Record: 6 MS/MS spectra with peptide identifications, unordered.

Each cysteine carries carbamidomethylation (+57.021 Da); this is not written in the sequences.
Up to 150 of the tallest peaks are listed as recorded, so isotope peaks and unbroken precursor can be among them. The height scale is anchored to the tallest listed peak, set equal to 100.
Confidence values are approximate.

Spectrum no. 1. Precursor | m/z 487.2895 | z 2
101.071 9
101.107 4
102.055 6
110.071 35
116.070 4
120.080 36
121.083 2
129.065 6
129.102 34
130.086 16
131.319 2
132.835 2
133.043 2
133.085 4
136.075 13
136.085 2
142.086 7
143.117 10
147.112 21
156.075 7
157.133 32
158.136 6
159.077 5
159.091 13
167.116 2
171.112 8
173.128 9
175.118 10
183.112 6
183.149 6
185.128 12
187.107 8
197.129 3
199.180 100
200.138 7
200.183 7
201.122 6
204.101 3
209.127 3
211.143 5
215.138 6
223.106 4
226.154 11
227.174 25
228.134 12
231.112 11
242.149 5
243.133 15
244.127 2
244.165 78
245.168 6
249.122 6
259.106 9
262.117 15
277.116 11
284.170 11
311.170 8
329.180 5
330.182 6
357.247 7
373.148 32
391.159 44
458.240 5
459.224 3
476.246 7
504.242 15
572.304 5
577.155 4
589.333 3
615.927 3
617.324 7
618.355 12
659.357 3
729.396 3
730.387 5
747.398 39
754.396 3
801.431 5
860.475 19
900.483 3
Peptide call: ILEFNIPK
Match probability: 99%
Not ruled out: nothing close
Elemental formula: C47H76N10O12
Assigned peaks: 147.112 y1; 244.165 y2; 357.247 y3; 618.355 y5; 747.398 y6; 860.475 y7; 227.174 b2; 617.324 b5; 129.102 y1-H2O; 130.086 y1-NH3; 226.154 y2-H2O; 729.396 y6-H2O; 199.180 a2; 589.333 a5; 373.148 internal EFN-H2O; 391.159 internal EFN; 504.242 internal LEFN; 101.107 imm. K; 102.055 imm. E; 120.080 imm. F; 121.083 imm. F isotope; 200.183 a2 isotope; 245.168 y2 isotope

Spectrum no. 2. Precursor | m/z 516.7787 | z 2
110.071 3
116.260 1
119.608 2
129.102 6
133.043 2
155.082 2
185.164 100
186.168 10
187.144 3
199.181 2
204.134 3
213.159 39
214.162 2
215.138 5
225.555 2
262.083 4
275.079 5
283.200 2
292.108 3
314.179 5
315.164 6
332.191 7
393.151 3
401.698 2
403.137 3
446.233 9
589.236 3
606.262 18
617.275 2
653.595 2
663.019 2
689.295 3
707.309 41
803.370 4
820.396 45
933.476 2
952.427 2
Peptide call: VIITCNQGK
Match probability: 99%
Not ruled out: nothing close
Elemental formula: C43H77N13O14S
Assigned peaks: 204.134 y2; 332.191 y3; 446.233 y4; 606.262 y5; 707.309 y6; 820.396 y7; 933.476 y8; 213.159 b2; 129.102 y1-H2O; 314.179 y3-H2O; 315.164 y3-NH3; 589.236 y5-NH3; 689.295 y6-H2O; 803.370 y7-NH3; 401.698 y7-H2O++; 185.164 a2; 187.144 internal IT-CO; 215.138 internal IT; 262.083 internal TC; 275.079 internal CN; 403.137 internal CNQ; 133.043 imm. C(cam); 186.168 a2 isotope; 214.162 b2 isotope

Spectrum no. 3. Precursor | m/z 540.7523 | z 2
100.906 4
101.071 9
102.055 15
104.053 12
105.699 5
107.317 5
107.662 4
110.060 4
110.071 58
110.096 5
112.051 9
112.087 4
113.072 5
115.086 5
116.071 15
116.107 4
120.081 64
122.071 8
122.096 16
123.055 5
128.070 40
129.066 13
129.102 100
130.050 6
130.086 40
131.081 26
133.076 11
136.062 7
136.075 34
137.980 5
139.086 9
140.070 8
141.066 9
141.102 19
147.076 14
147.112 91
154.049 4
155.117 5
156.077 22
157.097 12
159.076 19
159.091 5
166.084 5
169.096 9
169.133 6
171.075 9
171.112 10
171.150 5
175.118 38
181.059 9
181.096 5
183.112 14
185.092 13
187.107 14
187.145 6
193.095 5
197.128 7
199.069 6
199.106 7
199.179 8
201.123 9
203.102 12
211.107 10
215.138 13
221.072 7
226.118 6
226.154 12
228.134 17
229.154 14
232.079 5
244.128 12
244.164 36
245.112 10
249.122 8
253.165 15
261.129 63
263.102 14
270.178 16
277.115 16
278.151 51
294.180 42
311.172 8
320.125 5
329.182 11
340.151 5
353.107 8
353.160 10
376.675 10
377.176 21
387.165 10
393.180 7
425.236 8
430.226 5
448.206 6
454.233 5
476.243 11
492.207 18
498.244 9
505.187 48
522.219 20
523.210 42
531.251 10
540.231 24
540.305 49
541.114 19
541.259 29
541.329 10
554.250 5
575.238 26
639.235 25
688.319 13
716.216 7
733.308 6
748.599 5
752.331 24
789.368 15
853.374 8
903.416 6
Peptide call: INTIM[Oxidation]DSDR
Match probability: 90%
Not ruled out: nothing close
Elemental formula: C42H73N13O18S
Assigned peaks: 175.118 y1; 377.176 y3; 492.207 y4; 639.235 y5; 320.125 y5++; 752.331 y6; 853.374 y7; 228.134 b2; 329.182 b3; 575.238 y5-CH4SO; 903.416 y8-CH4SO; 211.107 b2-NH3; 311.172 b3-H2O; 425.236 b4-NH3; 104.053 imm. M; 112.087 imm. R-NH3

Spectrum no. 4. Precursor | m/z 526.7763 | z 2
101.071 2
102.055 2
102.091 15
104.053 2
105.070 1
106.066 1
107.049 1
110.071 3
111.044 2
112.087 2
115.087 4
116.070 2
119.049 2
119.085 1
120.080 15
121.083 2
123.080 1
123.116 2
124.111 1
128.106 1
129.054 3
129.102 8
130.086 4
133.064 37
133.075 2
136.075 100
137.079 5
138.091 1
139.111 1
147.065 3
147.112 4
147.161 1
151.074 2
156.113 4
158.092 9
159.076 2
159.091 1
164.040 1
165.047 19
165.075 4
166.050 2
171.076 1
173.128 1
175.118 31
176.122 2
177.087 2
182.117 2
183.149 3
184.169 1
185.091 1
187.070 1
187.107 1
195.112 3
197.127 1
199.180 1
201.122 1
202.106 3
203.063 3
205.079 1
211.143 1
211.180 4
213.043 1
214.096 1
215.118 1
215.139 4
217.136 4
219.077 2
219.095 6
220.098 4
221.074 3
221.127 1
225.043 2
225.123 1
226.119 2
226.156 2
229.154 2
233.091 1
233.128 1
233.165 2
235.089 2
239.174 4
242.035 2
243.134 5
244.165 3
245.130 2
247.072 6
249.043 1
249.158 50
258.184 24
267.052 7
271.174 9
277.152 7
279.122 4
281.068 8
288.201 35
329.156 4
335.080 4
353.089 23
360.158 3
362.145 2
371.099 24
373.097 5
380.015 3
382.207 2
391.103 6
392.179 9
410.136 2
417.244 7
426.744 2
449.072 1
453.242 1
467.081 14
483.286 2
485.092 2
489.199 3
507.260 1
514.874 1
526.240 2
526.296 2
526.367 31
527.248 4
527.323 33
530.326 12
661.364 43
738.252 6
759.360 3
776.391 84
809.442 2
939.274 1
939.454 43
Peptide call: IYDMIELR
Match probability: 99%
Not ruled out: nothing close
Elemental formula: C47H77N11O14S
Assigned peaks: 175.118 y1; 288.201 y2; 417.244 y3; 530.326 y4; 661.364 y5; 776.391 y6; 939.454 y7; 277.152 b2; 392.179 b3; 158.092 y1-NH3; 271.174 y2-NH3; 759.360 y6-NH3; 249.158 a2; 215.139 internal IE-CO; 217.136 internal MI-CO; 219.077 internal DM-CO; 225.123 internal IE-H2O; 243.134 internal IE; 245.130 internal MI; 247.072 internal DM; 360.158 internal DMI; 410.136 internal YDM; 489.199 internal DMIE; 102.055 imm. E; 104.053 imm. M; 112.087 imm. R-NH3; 136.075 imm. Y; 137.079 imm. Y isotope; 176.122 y1 isotope

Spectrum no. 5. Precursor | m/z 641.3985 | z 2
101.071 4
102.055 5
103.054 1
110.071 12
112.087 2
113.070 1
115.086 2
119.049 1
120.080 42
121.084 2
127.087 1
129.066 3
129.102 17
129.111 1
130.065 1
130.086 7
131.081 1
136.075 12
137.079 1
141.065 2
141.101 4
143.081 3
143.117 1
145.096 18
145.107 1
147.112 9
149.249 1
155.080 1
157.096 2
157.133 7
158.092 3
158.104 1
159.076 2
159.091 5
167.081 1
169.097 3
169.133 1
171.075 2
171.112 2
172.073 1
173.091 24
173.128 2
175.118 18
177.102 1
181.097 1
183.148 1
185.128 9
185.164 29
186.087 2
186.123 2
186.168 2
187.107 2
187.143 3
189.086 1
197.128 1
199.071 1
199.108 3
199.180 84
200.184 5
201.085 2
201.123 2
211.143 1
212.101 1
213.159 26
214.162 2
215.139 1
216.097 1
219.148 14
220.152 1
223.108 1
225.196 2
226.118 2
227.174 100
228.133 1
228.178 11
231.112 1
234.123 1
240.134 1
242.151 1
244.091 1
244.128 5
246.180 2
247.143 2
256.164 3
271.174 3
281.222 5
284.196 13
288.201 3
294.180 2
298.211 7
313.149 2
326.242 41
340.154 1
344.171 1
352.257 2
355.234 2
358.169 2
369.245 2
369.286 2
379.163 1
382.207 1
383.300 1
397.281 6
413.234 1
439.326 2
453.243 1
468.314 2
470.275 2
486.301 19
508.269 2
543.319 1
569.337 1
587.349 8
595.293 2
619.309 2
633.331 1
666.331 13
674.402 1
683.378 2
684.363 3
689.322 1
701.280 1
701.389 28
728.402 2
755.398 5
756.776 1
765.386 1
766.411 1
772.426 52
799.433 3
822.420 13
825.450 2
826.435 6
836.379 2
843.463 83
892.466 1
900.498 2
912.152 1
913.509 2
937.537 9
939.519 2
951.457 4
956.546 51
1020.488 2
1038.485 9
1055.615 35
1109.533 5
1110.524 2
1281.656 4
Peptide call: LIVLAANTPTLR
Match probability: 99%
Not ruled out: nothing close
Elemental formula: C58H104N16O16
Assigned peaks: 175.118 y1; 288.201 y2; 486.301 y4; 587.349 y5; 701.389 y6; 772.426 y7; 843.463 y8; 956.546 y9; 1055.615 y10; 227.174 b2; 326.242 b3; 439.326 b4; 158.092 y1-NH3; 271.174 y2-NH3; 569.337 y5-H2O; 683.378 y6-H2O; 684.363 y6-NH3; 755.398 y7-NH3; 825.450 y8-H2O; 826.435 y8-NH3; 413.234 y8-H2O++; 939.519 y9-NH3; 199.180 a2; 115.086 internal AA-CO; 143.081 internal AA; 157.133 internal LA-CO; 171.112 internal TP-CO; 181.097 internal TP-H2O; 185.128 internal LA; 185.164 internal IV-CO; 186.087 internal AN; 187.143 internal TL-CO; 197.128 internal TL-H2O; 199.108 internal TP; 213.159 internal IV; 215.139 internal TL; 216.097 internal NT; 256.164 internal LAA; 284.196 internal VLA; 313.149 internal NTP; 355.234 internal VLAA; 358.169 internal AANT; 397.281 internal IVLA; 112.087 imm. R-NH3; 186.168 internal IV-CO isotope; 200.184 a2 isotope; 214.162 internal IV isotope; 228.178 b2 isotope

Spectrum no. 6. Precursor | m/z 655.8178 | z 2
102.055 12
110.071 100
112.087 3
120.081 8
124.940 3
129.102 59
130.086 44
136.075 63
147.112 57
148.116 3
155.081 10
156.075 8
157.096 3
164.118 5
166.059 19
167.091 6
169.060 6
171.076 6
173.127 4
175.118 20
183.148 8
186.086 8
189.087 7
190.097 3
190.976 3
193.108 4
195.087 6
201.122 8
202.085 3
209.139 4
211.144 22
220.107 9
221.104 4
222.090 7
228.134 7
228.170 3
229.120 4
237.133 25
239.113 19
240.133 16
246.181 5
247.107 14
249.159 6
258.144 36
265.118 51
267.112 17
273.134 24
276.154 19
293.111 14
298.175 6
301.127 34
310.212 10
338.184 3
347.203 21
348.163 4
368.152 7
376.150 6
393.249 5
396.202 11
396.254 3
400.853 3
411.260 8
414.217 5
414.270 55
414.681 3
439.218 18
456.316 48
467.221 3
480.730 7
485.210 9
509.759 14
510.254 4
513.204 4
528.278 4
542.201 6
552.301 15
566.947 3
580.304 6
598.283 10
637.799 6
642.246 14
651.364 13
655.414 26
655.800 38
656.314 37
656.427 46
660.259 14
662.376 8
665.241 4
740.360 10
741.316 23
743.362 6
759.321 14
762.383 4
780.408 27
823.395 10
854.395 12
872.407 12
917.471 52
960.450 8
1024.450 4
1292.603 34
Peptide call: EYTHEVLYEK
Match probability: 99%
Not ruled out: nothing close
Elemental formula: C60H87N13O20
Assigned peaks: 147.112 y1; 276.154 y2; 439.218 y3; 552.301 y4; 651.364 y5; 780.408 y6; 917.471 y7; 509.759 y8++; 293.111 b2; 660.259 b5; 759.321 b6; 872.407 b7; 129.102 y1-H2O; 130.086 y1-NH3; 258.144 y2-H2O; 376.150 b3-H2O; 513.204 b4-H2O; 642.246 b5-H2O; 741.316 b6-H2O; 854.395 b7-H2O; 102.055 a1; 265.118 a2; 221.104 internal TH-H2O; 239.113 internal TH; 368.152 internal THE; 467.221 internal THEV; 110.071 imm. H; 136.075 imm. Y; 148.116 y1 isotope

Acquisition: The biological material was derived from Saccharomycopsis capsularis. The digest was prepared with trypsin. The instrument in this experiment was Q Exactive. Fragment m/z values are singly charged equivalents where a charge could be assigned, and as recorded otherwise.